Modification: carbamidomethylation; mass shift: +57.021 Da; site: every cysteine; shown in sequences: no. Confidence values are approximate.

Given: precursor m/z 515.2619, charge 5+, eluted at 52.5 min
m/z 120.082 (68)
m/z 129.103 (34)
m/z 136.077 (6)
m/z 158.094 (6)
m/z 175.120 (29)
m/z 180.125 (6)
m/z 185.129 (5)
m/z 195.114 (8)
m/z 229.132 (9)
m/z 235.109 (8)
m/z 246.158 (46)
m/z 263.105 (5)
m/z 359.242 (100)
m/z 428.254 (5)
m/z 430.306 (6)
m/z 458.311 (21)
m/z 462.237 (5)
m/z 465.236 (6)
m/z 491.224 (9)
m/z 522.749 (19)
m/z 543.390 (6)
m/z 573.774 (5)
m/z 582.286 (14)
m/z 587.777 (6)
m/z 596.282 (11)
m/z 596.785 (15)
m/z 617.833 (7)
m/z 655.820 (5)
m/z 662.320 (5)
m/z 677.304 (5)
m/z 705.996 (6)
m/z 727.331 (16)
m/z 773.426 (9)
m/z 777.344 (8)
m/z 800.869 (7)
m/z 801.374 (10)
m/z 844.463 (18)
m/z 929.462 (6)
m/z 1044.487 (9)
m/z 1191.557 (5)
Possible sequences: {"KEGLKDEEDFFDFKAGEEVLAR": 0.99}
Mods: none; Error: +9.2 ppm; Bonds covered: 13 of 21; Protein: PHD finger protein 20-like protein 1 (PHF20L1, A8MW92); Protein positions: 75-96; Stretches of unproven order: K1-L4, K5-E8, G16-E18
Peak annotations: y1 175.120, y2 246.158, y3 359.242, y3^2 180.125, y4 458.311, y7 773.426, y8 844.463, y11^2 617.833, b4 428.254, b8 929.462, b8^2 465.236, b9 1044.487, b9^2 522.749, b10 1191.557, b10^2 596.282, b12^2 727.331, b13^2 800.869, y1-NH3 158.094, y2-NH3 229.132, b10-NH3^2 587.777, internal LA 185.129, internal DF-CO 235.109, internal DF 263.105, internal DFKA 462.237, imm(F) 120.082, b10^2 M+1 596.785, b13^2 M+1 801.374

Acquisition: The sample material stems from Homo sapiens. Digestion enzyme: trypsin. Fragmentation mode: HCD.